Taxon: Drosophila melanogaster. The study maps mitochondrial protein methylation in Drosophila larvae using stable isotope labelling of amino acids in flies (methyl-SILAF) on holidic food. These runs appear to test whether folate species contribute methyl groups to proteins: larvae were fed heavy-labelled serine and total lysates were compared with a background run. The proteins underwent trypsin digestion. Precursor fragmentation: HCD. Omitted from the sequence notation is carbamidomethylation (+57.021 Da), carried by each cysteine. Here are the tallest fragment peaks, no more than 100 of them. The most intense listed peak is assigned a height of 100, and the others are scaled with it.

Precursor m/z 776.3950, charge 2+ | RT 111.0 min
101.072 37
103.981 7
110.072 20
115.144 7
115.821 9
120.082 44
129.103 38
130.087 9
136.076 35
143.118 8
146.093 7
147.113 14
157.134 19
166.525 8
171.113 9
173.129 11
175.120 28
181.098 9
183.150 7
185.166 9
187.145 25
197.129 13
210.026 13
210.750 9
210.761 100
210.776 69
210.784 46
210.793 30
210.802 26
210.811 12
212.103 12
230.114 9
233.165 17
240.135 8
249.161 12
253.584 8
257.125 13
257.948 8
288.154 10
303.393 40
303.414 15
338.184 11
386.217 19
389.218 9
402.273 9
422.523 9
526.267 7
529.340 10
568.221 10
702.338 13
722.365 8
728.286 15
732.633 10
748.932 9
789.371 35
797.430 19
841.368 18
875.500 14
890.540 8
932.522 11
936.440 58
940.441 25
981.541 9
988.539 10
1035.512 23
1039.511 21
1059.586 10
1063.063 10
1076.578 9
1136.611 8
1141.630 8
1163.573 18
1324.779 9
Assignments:
y_1 175.12
y_4 386.22
y_7 702.34
y_8 789.37
y_9 936.44
y_11 1163.57
b_3 389.22
a_2 233.17
int. PGG 212.10
Q immonium 101.07
F immonium 120.08
Peptide: FLQQVFSANMPGGR [99%]
Mods: none
Calculated mass: 1550.7664 Da
Cleavages seen: 6 of 13
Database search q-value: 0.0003
Neutral mass: 1550.775 Da